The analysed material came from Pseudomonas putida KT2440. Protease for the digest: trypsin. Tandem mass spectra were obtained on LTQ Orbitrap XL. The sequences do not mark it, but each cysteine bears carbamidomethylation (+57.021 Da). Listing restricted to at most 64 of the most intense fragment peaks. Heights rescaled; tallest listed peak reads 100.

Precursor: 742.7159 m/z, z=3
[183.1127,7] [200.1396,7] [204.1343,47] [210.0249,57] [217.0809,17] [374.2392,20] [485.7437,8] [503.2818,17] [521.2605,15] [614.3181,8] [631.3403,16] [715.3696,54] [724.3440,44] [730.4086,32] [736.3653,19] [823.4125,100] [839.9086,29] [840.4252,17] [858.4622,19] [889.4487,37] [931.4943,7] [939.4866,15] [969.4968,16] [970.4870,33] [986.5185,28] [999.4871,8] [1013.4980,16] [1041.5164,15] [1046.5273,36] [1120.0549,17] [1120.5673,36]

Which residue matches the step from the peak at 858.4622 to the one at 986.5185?
Measured gap 128.0563 versus residue mass 128.0586: a match to glutamine (Q).

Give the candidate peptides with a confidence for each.
* EGHGVMLVFAAQQQVQEGLGK: secure

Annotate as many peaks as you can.
204.1343 [y2]; 374.2392 [y4]; 485.7437 [b9++]; 503.2818 [y5]; 521.2605 [b10++]; 614.3181 [y6-NH3]; 631.3403 [y6]; 724.3440 [b7]; 730.4086 [y7]; 823.4125 [b8]; 858.4622 [y8]; 969.4968 [y9-NH3]; 970.4870 [b9]; 986.5185 [y9]; 1041.5164 [b10]